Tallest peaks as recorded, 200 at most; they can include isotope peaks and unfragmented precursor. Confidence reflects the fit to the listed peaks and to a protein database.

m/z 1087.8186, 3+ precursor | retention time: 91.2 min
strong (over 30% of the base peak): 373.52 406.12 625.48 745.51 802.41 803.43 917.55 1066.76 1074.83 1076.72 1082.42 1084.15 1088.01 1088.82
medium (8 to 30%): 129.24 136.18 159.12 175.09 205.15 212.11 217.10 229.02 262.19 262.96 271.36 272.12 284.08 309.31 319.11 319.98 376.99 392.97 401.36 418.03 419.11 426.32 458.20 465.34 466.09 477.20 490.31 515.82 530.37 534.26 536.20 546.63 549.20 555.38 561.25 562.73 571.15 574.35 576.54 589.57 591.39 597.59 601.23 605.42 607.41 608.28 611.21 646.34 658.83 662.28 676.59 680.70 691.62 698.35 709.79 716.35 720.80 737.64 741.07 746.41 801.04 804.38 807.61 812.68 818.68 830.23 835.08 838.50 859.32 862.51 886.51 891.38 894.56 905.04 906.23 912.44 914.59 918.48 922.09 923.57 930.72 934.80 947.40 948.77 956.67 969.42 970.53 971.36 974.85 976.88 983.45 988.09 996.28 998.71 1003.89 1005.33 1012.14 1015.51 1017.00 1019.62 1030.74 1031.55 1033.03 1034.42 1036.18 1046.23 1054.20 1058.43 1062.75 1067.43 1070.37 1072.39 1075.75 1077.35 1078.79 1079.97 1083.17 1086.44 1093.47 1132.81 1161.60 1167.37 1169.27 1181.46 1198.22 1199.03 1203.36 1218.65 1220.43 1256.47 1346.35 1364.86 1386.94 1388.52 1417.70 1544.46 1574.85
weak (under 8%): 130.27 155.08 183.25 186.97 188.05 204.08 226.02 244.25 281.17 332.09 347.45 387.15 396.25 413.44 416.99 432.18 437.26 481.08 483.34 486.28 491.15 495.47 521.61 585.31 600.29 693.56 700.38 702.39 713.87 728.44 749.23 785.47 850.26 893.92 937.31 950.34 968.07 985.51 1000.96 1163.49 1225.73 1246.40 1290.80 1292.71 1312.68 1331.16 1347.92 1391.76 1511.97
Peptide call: SGPPSQASEAGNDLGGDFGDLAGMLDGPGGGASGSR
Reliability: 99%
Not ruled out: none found
Formula: C132H205N41O54S
Monoisotopic mass: 3260.4276 Da
Matched intensity: 23%
Bonds covered: 19 of 35
Precursor neutral mass: 3260.434 Da
Residues whose order the peaks leave open: S1-S5, Q6-A7, S8-A10, N12-F18, G19-D20, L21-A22, P28-G29
Peak assignments: y1 at 175.09, y2-H2O at 244.25, y2 at 262.19, y3 at 319.11, y9^2 at 373.52, y4 at 406.12, b5 at 426.32, y5 at 477.20, y6 at 534.26, y7 at 591.39, b7-H2O at 607.41, b7 at 625.48, y9-NH3 at 728.44, y9 at 745.51, y9 13C at 746.41, y10-NH3 at 785.47, y10 at 802.41, y10 13C at 803.43, b10 at 912.44, y11 at 917.55, y11 13C at 918.48, b20^2 at 930.72, b11 at 969.42, y12 at 1030.74, y13 at 1161.60, y14 at 1218.65, b30^2 at 1364.86, b35^2 at 1544.46, y18 at 1574.85

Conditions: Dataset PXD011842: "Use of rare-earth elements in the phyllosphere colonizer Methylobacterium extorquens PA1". Source species: Methylorubrum extorquens PA1. Conditions of this sample: strain: PA1; material: bacterial cells; setting: in planta (Arabidopsis thaliana phyllosphere). The proteins were cleaved with trypsin. Setup: Orbitrap Fusion, HCD. Fragment masses are of low resolution, good to about 0.5 m/z.